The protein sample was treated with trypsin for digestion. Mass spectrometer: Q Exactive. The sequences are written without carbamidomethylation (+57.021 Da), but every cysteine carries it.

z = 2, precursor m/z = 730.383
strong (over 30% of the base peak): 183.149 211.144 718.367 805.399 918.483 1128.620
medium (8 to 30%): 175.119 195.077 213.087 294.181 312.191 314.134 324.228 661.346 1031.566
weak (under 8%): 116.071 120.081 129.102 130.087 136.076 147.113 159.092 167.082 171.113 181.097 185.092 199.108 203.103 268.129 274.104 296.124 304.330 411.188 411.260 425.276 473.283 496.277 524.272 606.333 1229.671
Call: Q[+0.9840]TTPIISGGMNALR 0.99
PTMs: deamidation on Q1; Chemical formula: C61H106N18O21S; Matched intensity: 87%; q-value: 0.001; Neutral mass: 1458.751 Da
What each peak is:
171.113 int(TP-CO)
175.119 y1
181.097 int(TP-H2O)
183.149 int(PI-CO)
199.108 int(TP)
203.103 a2
211.144 int(PI)
213.087 b2-H2O
294.181 int(TPI-H2O)
312.191 int(TPI)
314.134 b3-H2O
324.228 int(PII)
411.188 b4-H2O
411.260 int(PIIS)
425.276 int(TPII)
473.283 y4
524.272 b5-H2O
606.333 y12-H2O++
661.346 y6
718.367 y7
805.399 y8
918.483 y9
1031.566 y10
1128.620 y11
1229.671 y12